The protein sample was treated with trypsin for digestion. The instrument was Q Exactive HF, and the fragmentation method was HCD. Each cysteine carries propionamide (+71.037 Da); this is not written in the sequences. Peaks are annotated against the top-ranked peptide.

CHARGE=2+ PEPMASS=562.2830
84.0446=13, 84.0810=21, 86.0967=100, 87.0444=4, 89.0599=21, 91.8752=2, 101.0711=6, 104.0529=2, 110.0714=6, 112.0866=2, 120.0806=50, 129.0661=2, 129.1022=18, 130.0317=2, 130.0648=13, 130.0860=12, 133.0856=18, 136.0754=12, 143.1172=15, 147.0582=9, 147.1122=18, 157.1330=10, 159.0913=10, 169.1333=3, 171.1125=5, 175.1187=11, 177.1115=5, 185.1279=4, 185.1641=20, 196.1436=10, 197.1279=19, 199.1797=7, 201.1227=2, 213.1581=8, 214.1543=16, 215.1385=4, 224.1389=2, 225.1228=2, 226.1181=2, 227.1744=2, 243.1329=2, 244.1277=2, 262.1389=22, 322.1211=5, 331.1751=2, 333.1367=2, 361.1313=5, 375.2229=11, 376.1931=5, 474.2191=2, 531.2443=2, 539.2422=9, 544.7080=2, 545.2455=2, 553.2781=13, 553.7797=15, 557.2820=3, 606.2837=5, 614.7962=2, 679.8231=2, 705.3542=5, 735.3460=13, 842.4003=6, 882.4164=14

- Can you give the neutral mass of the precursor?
  Mass (neutral) 1122.551 Da, computed as (m/z − 1.00728) × 2.

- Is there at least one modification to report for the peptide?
  No.

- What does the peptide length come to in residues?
  8 residues in total.

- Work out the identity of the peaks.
  86.0967: imm(L/I), 120.0806: imm(F), 262.1389: y2, 84.0810: imm(K-NH3), 147.1122: y1, 129.1022: y1-H2O, 214.1543: a2, 553.7797: prec-H2O++ M+1, 882.4164: y6, 553.2781: prec-H2O++, 735.3460: y5, 84.0446: imm(Q-NH3), 130.0860: y1-NH3, 375.2229: y3, 159.0913: imm(W), 101.0711: a1, 322.1211: int FC, 361.1313: int CW, 224.1389: b2-H2O, 225.1228: b2-NH3, 333.1367: int CW-CO, 474.2191: int CWL, 244.1277: y2-H2O

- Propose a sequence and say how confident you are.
  QLFCWLDK (90%) / QLFCWIDK (10%)
Leucine and isoleucine cannot be told apart here.